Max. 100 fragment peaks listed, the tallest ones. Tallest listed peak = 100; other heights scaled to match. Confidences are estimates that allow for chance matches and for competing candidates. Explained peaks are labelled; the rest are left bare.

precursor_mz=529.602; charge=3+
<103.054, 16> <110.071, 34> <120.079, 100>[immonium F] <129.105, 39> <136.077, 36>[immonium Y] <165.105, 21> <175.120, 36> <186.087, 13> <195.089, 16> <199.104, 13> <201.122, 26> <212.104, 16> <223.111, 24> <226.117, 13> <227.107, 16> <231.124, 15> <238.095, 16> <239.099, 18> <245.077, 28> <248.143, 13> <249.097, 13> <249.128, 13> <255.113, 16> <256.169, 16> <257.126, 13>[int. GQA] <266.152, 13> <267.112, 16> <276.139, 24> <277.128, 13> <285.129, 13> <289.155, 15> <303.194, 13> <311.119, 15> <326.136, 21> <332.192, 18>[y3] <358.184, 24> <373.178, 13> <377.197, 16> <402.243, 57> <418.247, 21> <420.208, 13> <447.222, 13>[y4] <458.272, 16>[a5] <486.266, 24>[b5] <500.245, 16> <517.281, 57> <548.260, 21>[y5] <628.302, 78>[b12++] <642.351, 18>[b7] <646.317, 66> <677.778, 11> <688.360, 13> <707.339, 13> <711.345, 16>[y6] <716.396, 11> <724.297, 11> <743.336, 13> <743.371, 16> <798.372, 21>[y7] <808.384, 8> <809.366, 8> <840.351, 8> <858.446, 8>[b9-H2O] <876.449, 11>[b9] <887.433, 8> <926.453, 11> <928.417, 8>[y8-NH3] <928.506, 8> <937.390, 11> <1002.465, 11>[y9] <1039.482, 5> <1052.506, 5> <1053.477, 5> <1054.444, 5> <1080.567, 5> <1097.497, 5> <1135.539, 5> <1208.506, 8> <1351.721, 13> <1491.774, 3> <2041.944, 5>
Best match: KTGQAVGFSYTDANK, 99%
Chemical formula: C69H107N19O24; Bond coverage: 8 of 14; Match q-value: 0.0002; Residues the ladder does not order: K1-A5, A13-K15

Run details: This one is from Oryctolagus cuniculus cuniculus. Sample details: strain: paternal line R; material: spermatozoa. Cleavage enzyme: trypsin. Spectra were acquired on TripleTOF 5600.